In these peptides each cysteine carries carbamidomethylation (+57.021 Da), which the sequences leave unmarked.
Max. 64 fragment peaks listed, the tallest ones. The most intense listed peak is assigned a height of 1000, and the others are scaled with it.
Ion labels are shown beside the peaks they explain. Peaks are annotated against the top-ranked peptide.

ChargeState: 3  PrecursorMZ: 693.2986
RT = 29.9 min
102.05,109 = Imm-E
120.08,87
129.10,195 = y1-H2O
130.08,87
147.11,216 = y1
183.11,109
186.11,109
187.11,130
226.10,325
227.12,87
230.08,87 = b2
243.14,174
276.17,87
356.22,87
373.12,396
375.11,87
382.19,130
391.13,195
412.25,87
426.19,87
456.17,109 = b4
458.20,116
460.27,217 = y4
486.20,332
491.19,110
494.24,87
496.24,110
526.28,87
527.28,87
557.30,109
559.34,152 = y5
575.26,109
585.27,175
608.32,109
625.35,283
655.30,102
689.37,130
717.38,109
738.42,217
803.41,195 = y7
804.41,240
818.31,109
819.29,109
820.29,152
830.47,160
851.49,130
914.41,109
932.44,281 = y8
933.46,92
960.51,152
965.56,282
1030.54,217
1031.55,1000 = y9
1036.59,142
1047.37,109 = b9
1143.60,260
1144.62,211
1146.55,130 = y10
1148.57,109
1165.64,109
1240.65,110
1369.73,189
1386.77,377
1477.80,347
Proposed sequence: DNPEAM(ox)EEDVEDEVAEIK
Est. probability: 0.99
Mods: oxidation on M6 | Chemical formula: C84H132N20O39S | Theoretical neutral mass: 2076.8681 Da | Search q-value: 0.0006 | Species: Cucumis melo | Residues whose order the peaks leave open: D1-N2, P3-E4, A5-E8, D12-E13, A15-I17

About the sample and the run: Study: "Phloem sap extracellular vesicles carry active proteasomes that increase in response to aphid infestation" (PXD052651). Species of origin: Cucumis melo var. momordica. Phloem sap EVs purified, processed by automated SP3 on carboxylate magnetic beads, trypsin digested; nanoLC C18 60 min gradient on TripleTOF 6600plus, data-dependent acquisition. For digestion, trypsin was used. Data acquired on TripleTOF 5600.